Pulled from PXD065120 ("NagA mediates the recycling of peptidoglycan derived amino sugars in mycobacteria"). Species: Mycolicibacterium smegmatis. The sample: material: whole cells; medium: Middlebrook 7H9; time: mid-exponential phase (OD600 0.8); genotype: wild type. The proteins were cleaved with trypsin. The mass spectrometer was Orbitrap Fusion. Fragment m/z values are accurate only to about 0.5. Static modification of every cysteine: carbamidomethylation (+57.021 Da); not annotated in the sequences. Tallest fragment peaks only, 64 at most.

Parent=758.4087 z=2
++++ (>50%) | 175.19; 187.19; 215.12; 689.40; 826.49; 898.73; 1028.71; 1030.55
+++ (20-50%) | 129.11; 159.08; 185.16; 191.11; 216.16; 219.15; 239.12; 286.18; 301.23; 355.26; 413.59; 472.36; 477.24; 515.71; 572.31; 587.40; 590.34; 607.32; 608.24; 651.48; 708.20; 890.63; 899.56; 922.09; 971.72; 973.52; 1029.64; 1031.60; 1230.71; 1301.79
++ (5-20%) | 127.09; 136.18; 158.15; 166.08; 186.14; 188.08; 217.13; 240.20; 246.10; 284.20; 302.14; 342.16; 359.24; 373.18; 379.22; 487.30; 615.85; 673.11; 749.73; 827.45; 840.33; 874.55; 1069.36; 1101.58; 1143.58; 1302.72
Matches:
1) TLASLGFHVICAAR (99%)
Modifications: only the fixed ones; Formula: C67H110N20O18S; Monoisotopic mass: 1514.8028 Da; Precursor mass error: +0.1 ppm; Matched intensity: 49%; Bond coverage: 12 of 13; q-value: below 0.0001; Neutral mass: 1514.803 Da; Order taken from the database: C11-A12
Peaks accounted for: [(158.15, "y1-NH3"), (175.19, "y1"), (187.19, "a2"), (215.12, "b2"), (246.10, "y2"), (286.18, "b3"), (355.26, "b4-H2O"), (373.18, "b4"), (477.24, "y4"), (487.30, "y8++"), (515.71, "y9++"), (572.31, "y5-H2O or y10++"), (590.34, "y5"), (615.85, "y11++"), (651.48, "y12++"), (689.40, "y6"), (708.20, "y13++"), (826.49, "y7"), (973.52, "y8"), (1030.55, "y9"), (1031.60, "y9 13C"), (1143.58, "y10"), (1230.71, "y11"), (1301.79, "y12"), (1302.72, "y12 13C")]